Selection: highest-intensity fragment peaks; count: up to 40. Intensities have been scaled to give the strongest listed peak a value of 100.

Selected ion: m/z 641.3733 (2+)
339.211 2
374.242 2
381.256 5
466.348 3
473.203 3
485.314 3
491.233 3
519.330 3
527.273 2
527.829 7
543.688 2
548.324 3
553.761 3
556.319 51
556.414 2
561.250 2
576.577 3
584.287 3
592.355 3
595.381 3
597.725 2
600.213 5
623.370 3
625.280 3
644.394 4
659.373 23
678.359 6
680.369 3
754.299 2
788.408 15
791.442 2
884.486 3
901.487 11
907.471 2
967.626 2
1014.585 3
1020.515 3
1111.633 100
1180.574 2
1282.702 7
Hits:
1. GLPILEGVELNK [0.99]
PTMs: none
Elemental formula: C58H100N14O18
Precursor mass error: -1.5 ppm
Share of listed intensity explained: 70%
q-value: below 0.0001
From protein: Redoxin domain protein (Amuc_2173, B2UPV2)
Protein positions: 167-178
Precursor neutral mass: 1280.732 Da
Peak assignments: {"1111.63": "y10", "556.32": "y10++", "659.37": "y6", "788.41": "y7", "901.49": "y8", "381.26": "b4", "1014.59": "y9", "623.37": "b6", "595.38": "a6", "884.49": "y8-NH3", "374.24": "y3"}

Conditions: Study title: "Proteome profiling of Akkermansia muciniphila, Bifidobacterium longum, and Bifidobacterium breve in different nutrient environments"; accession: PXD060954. Organism(s): Akkermansia muciniphila ATCC BAA-835. The digestion used trypsin. Acquisition instrument: timsTOF Pro.